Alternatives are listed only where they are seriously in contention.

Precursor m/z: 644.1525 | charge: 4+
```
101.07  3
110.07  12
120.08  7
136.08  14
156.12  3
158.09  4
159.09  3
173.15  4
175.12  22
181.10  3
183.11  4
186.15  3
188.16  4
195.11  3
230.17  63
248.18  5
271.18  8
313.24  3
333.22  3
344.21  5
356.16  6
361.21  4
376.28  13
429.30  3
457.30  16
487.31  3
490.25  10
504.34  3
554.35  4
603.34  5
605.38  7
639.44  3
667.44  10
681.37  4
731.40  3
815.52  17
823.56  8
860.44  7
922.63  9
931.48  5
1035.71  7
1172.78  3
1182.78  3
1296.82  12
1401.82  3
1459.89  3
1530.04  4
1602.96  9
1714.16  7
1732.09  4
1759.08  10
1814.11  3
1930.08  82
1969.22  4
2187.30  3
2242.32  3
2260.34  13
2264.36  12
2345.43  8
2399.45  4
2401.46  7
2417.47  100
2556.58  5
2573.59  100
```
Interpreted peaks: 376.28 y1; 504.34 y2; 605.38 y3; 815.52 y5; 1172.78 y6; 1530.04 y7; 1714.16 y9; 361.21 b1; 490.25 b2; 603.34 b3; 731.40 b4; 860.44 b5; 931.48 b6; 1401.82 b8; 1759.08 b9; 1969.22 b11; 487.31 y2-NH3; 333.22 a1; 2573.59 precursor; 101.07 Q immonium; 230.17 cleaved tag
Potential peptides:
* [+229.1629]-MEIQEAIK[+229.1629]K[+229.1629]PLTQK[+229.1629], 99%
Modified residues: a TMT 6/10/11-plex tag on the N-terminus, a TMT 6/10/11-plex tag on K8, a TMT 6/10/11-plex tag on K9 and a TMT 6/10/11-plex tag on K14
Chemical formula: C105[13C]16H209N23[15N]4O30S
Theoretical neutral mass: 2572.5798 Da
Share of listed intensity explained: 39%
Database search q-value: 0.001
From protein: SWI/SNF-related matrix-associated actin-dependent regulator of chromatin subfamily D member 2 (SMARCD2, Q92925)
Protein positions: 178-191
Taxon: Homo sapiens
Measured neutral mass: 2572.581 Da
Residues whose order the peaks leave open: P10-L11

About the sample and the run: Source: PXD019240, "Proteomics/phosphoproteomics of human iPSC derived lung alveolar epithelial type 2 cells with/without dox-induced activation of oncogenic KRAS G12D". The sample originates from Homo sapiens. Sample details: strain: iPSC line with NKX2-1 GFP and SFTPC tdTomato reporters; material: iPSC-derived alveolar epithelial type 2 cells; genotype: doxycycline-inducible KRAS G12D in AAVS1; extract: whole proteome; tmt mix: doxycycline vs vehicle. The sample was digested using trypsin. Spectra were acquired on Q Exactive HF-X. Fragments with a clear isotope pattern were recalculated as singly charged ions.